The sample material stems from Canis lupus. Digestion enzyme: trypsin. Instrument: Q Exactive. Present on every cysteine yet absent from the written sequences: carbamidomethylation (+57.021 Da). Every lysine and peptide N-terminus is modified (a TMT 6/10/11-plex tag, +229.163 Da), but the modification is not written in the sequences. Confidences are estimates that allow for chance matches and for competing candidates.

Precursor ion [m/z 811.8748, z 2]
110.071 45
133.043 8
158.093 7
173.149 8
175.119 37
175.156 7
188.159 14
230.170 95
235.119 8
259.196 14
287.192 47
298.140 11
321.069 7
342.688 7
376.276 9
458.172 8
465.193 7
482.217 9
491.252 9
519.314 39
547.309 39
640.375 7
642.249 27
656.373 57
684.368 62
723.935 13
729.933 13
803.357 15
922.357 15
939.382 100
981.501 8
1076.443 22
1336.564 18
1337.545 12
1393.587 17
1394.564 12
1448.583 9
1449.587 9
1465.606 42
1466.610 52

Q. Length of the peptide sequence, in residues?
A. A total of 11 residues.

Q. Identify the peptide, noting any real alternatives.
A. GPYHPAECCFR
Confidence in the match: high

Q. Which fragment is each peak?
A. 175.119 -> y1 | 482.217 -> y3 | 642.249 -> y4 | 939.382 -> y7 | 1076.443 -> y8 | 1336.564 -> y10 | 287.192 -> b1 | 547.309 -> b3 | 684.368 -> b4 | 981.501 -> b7 | 491.252 -> b7²⁺ | 158.093 -> y1-NH3 | 465.193 -> y3-NH3 | 922.357 -> y7-NH3 | 259.196 -> a1 | 519.314 -> a3 | 656.373 -> a4 | 803.357 -> precursor-NH3²⁺ | 235.119 -> internal-HP | 298.140 -> internal-PAE | 321.069 -> internal-CC | 458.172 -> internal-PAEC | 110.071 -> imm(H) | 133.043 -> imm(C(cam)) | 230.170 -> tag ion